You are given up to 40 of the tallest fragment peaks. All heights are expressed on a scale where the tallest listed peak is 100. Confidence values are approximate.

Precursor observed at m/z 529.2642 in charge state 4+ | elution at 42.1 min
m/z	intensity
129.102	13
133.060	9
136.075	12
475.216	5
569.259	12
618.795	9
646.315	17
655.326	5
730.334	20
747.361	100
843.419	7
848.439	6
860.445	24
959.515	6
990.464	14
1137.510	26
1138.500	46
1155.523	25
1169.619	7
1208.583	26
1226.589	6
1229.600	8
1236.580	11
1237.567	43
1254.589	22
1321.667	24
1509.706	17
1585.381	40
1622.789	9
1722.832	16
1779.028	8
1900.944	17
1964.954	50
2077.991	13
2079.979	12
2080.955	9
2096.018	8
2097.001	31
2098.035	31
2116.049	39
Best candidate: QSYLIHEHM[+15.9949]VITDRIEN
Certainty: fair, 80%
Precursor neutral mass: 2113.028 Da
Ion assignments: 133.060 is y1 | 136.075 is imm(Y) | 475.216 is b4-17 | 569.259 is b9-18(2+) | 618.795 is b10-18(2+) | 646.315 is y5 | 730.334 is y6-17 | 747.361 is y6 | 843.419 is y7-17 | 860.445 is y7 | 959.515 is y8 | 1137.510 is b9-18 | 1138.500 is b9-17 | 1155.523 is b9 | 1226.589 is y10-17 | 1236.580 is b10-18 | 1237.567 is b10-17 | 1254.589 is b10 | 1509.706 is y12 | 1622.789 is y13 | 1722.832 is b14-17 | 1964.954 is b16-17

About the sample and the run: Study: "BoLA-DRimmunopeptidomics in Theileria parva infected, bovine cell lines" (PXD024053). Sample from Bos taurus. Cell lysis, BoLA-I depletion then BoLA-DR immunoaffinity capture (ILA-21), acid elution, RP-HPLC fractionation with odd/even pooling; nanoLC-MS/MS on PepMap C18, HCD top20 on Orbitrap Fusion Lumos or Q Exactive HF-X. Protease digestion: not performed.